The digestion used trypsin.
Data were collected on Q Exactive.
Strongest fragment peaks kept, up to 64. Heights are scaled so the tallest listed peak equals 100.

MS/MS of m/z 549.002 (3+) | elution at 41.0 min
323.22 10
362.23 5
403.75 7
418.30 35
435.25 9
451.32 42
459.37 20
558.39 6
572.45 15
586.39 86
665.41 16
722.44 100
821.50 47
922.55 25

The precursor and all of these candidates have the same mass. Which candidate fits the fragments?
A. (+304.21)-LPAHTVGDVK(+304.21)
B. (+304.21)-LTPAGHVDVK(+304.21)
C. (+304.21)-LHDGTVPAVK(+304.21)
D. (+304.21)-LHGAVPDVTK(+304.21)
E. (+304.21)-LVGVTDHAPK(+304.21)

A; (+304.21)-LPAHTVGDVK(+304.21).

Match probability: 0.99
Annotation: 722.44 [y4], 586.39 [b3], 821.50 [y5], 451.32 [y1], 418.30 [b1], 922.55 [y6], 665.41 [y3], 403.75 [b5-H2O(2+)], 558.39 [a3], 362.23 [b4(2+)]